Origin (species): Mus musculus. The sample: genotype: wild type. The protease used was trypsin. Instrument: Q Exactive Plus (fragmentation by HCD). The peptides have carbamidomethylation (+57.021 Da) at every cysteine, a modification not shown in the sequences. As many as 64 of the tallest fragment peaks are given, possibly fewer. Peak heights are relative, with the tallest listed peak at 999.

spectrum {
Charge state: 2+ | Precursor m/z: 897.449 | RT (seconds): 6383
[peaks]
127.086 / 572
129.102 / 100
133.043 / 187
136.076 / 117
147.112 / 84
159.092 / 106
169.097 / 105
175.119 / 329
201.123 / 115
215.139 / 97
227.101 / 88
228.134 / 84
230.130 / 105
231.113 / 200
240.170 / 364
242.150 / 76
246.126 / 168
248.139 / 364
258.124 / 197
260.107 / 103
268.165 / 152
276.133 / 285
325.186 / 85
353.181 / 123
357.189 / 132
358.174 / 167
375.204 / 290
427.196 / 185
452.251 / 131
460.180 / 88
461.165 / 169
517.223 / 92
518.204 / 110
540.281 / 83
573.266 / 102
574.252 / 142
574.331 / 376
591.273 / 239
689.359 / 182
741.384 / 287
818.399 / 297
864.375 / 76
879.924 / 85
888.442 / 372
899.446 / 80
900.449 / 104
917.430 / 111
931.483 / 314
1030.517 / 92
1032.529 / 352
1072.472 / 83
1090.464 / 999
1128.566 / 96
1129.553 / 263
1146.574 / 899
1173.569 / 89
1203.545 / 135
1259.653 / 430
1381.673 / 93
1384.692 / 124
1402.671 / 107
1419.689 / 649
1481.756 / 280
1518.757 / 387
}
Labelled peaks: 175.119 (y1), 574.331 (y5), 689.359 (y6), 818.399 (y7), 931.483 (y8), 1032.529 (y9), 1146.574 (y10), 1259.653 (y11), 1419.689 (y12), 1518.757 (y13), 276.133 (b2), 375.204 (b3), 1128.566 (y10-H2O), 1129.553 (y10-NH3), 1402.671 (y12-NH3), 258.124 (b2-H2O), 357.189 (b3-H2O), 358.174 (b3-NH3), 517.223 (b4-H2O), 518.204 (b4-NH3), 1203.545 (b10-NH3), 248.139 (a2), 888.442 (precursor-H2O++), 215.139 (internal TL), 228.134 (internal IN), 260.107 (internal VC), 133.043 (immonium C(cam))
Interpretation: QFVCINTLEDTQAVR [0.99]
Mods: only the fixed ones; Elemental formula: C76H124N22O26S; Share of listed intensity explained: 54%; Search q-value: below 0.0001; Organism: Mus musculus; Precursor neutral mass: 1792.883 Da